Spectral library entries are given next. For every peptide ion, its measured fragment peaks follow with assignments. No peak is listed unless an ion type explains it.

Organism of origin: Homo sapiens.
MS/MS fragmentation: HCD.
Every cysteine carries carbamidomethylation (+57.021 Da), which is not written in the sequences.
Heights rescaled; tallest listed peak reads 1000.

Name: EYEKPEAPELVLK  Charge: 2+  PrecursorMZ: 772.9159
```
129.103 -> 589 <y1-H2O>
130.086 -> 26 <y1-NH3>
136.076 -> 221 <immonium Y>
147.113 -> 125 <y1>
199.108 -> 31 <int(PE-CO)>
227.103 -> 41 <int(PE)>
240.135 -> 350 <int(EK-H2O)>
258.147 -> 58 <int(EK)>
260.198 -> 216 <y2>
265.119 -> 222 <a2>
275.103 -> 150 <b2-H2O>
293.114 -> 191 <b2>
298.141 -> 53 <int(PEA)>
340.188 -> 40 <int(PEL)>
422.157 -> 106 <b3>
472.358 -> 47 <y4>
498.294 -> 42 <y9 2+>
562.343 -> 69 <y10 2+>
593.789 -> 50 <b10 2+>
690.854 -> 41 <b12-H2O 2+>
698.444 -> 156 <y6>
708.386 -> 37 <y12 2+>
763.912 -> 333 <precursor-H2O 2+>
769.472 -> 51 <y7>
995.578 -> 1000 <y9>
1073.486 -> 43 <b9>
1285.630 -> 58 <b11>
```
P(correct): 0.99